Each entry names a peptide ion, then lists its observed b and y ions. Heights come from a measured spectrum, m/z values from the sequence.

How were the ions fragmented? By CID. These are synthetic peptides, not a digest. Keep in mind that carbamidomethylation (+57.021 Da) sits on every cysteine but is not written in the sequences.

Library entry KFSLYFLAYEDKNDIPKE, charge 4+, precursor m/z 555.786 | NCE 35
182.105 1 b3^2+
187.108 5 y3^2+
243.650 8 y4^2+
276.155 12 y2
276.171 12 b2
301.163 3 y5^2+
320.166 7 y8^3+
320.179 7 b5^2+
358.185 19 y6^2+
363.180 7 y9^3+
363.203 7 b3
373.208 518 y3
393.713 54 b6^2+
417.535 97 y10^3+
422.232 9 y7^2+
441.214 118 y11^3+
450.255 132 b7^2+
476.287 51 b4
478.909 157 y12^3+
479.746 84 y8^2+
485.773 119 b8^2+
486.292 155 y4
502.594 8 b12^3+
540.608 22 b13^3+
544.267 157 y9^2+
567.305 25 b9^2+
616.645 236 b15^3+
619.980 7 y15^3+
625.799 426 y10^2+
631.826 21 b10^2+
639.350 141 b5
648.991 5 y16^3+
648.996 5 b16^3+
661.317 490 y11^2+
689.340 10 b11^2+
691.695 88 b17^3+
698.014 20 y17^3+
715.362 22 y6
717.859 259 y12^2+
753.387 62 b12^2+
786.419 218 b6
791.393 89 y13^2+
810.409 21 b13^2+
843.457 23 y7
867.922 999 b14^2+
872.925 4 y14^2+
899.503 81 b7
924.464 23 b15^2+
929.467 3 y15^2+
958.484 6 y8
970.540 36 b8
1046.517 1 y17^2+
1087.527 1 y9
1133.603 2 b9
1262.646 1 b10
1377.672 1 b11

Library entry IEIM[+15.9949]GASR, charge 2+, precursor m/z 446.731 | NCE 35
175.119 15 y1
243.134 502 b2
262.151 64 y2
269.126 11 y5^2+
325.668 554 y6^2+
333.188 24 y3
356.218 79 b3
390.189 346 y7^2+
390.210 346 y4
503.253 110 b4
537.245 345 y5
560.275 9 b5
631.312 26 b6
650.329 999 y6
718.344 6 b7
779.372 103 y7

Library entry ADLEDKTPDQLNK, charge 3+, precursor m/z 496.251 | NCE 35
147.113 2 y1
187.071 81 b2
251.653 2 y4^2+
261.156 8 y2
300.155 69 b3
336.664 3 b6^2+
357.693 302 y6^2+
374.240 17 y3
387.187 45 b7^2+
408.217 20 y7^2+
429.198 62 b4
472.264 68 y8^2+
502.298 22 y4
529.777 411 y9^2+
544.225 12 b5
557.257 14 b10^2+
594.299 382 y10^2+
613.799 8 b11^2+
617.325 21 y5
650.841 999 y11^2+
670.820 8 b12^2+
672.320 31 b6
708.354 127 y12^2+
714.378 130 y6
773.368 73 b7
815.426 12 y7
943.521 1 y8
985.447 2 b9
1058.548 1 y9
1113.506 1 b10
1187.590 1 y10

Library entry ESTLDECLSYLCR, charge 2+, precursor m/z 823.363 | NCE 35
318.130 19 b3
335.150 233 y2
406.210 6 y6^2+
431.214 42 b4
448.234 563 y3
486.225 10 y7^2+
546.241 56 b5
611.297 637 y4
664.802 49 y10^2+
675.283 42 b6
698.329 999 y5
715.326 209 y11^2+
758.842 44 y12^2+
811.413 311 y6
835.314 11 b7
948.398 135 b8
971.444 535 y7
1035.430 142 b9
1100.486 381 y8
1198.493 74 b10
1215.513 490 y9
1311.577 85 b11
1328.597 90 y10
1429.645 8 y11
1471.608 69 b12
1516.677 8 y12

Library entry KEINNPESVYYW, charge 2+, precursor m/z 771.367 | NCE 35
258.145 5 b2
368.160 650 y2
371.229 38 b3
413.209 9 b7^2+
485.272 46 b4
506.259 15 b9^2+
531.224 341 y3
587.791 197 b10^2+
599.315 199 b5
630.292 57 y4
669.322 837 b11^2+
696.367 29 b6
717.324 87 y5
825.410 160 b7
846.367 16 y6
912.442 96 b8
943.420 382 y7
1011.511 959 b9
1057.463 41 y8
1171.505 27 y9
1174.574 999 b10
1284.589 20 y10
1337.637 525 b11

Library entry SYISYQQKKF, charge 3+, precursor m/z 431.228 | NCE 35
166.086 326 y1
251.103 207 b2
294.181 52 y2
339.700 258 y5^2+
364.187 71 b3
421.232 862 y6^2+
451.219 85 b4
464.748 330 y7^2+
499.751 75 b8^2+
521.290 999 y8^2+
550.335 41 y4
563.798 644 b9^2+
602.822 71 y9^2+
614.282 9 b5
678.393 55 y5
742.341 4 b6
841.457 4 y6
870.399 1 b7
928.489 2 y7
998.494 1 b8

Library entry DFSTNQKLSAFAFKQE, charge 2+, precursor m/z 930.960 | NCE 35
263.103 6 b2
276.119 78 y2
350.135 15 b3
404.214 258 y3
451.182 6 b4
464.232 3 y8^2+
511.251 31 b9^2+
551.282 209 y4
565.225 40 b5
584.822 9 y10^2+
620.304 28 b11^2+
622.320 250 y5
655.822 41 b12^2+
693.284 122 b6
705.872 35 y12^2+
729.357 43 b13^2+
756.396 146 y13^2+
769.388 240 y6
793.404 47 b14^2+
799.912 462 y14^2+
821.379 57 b7
840.425 220 y7
857.433 865 b15^2+
873.446 999 y15^2+
927.457 1 y8
934.463 39 b8
1021.495 150 b9
1040.541 221 y9
1092.532 150 b10
1168.636 160 y10
1239.600 182 b11
1296.695 47 y11
1310.638 220 b12
1410.738 46 y12
1457.706 256 b13
1511.785 11 y13
1585.801 227 b14
1598.817 12 y14
1745.886 1 y15

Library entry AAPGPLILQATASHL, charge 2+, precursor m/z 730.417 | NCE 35
240.134 1 b3
269.161 3 y2
297.156 2 b4
356.193 3 y3
364.190 1 y7^2+
394.208 1 b5
420.732 1 y8^2+
427.230 10 y4
507.293 3 b6
528.278 11 y5
582.343 10 y11^2+
599.315 25 y6
620.377 15 b7
659.380 999 y13^2+
694.898 8 y14^2+
733.461 1 b8
840.457 21 y8
861.519 5 b9
932.556 6 b10
953.541 7 y9
1033.604 9 b11
1066.625 1 y10
1104.641 3 b12
1163.678 9 y11
1191.673 3 b13
1220.700 4 y12
1317.753 5 y13
1328.732 1 b14

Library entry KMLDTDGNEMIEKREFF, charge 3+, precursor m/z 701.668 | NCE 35
260.143 11 b2
295.154 2 b5^2+
313.155 13 y2
363.700 48 y5^2+
373.227 13 b3
381.179 5 b7^2+
428.222 16 y6^2+
438.200 3 b8^2+
442.197 5 y3
484.764 35 y7^2+
488.254 51 b4
502.721 22 b9^2+
550.284 117 y8^2+
568.242 6 b10^2+
589.301 11 b5
598.298 75 y4
614.805 14 y9^2+
624.784 5 b11^2+
700.337 1 y11^2+
704.328 2 b6
726.393 109 y5
753.352 2 b13^2+
757.851 44 y12^2+
761.350 11 b7
808.375 360 y13^2+
831.403 18 b14^2+
855.436 134 y6
865.888 274 y14^2+
875.393 18 b8
895.924 40 b15^2+
922.430 763 y15^2+
968.520 77 y7
969.458 139 b16^2+
987.950 999 y16^2+
1004.435 79 b9
1099.560 35 y8
1135.476 43 b10
1228.603 7 y9
1248.560 7 b11
1342.646 2 y10
1377.603 16 b12
1399.667 13 y11
1505.697 1 b13
1514.694 2 y12
1615.742 1 y13
1661.799 1 b14
1730.769 1 y14
1790.841 1 b15
1843.853 1 y15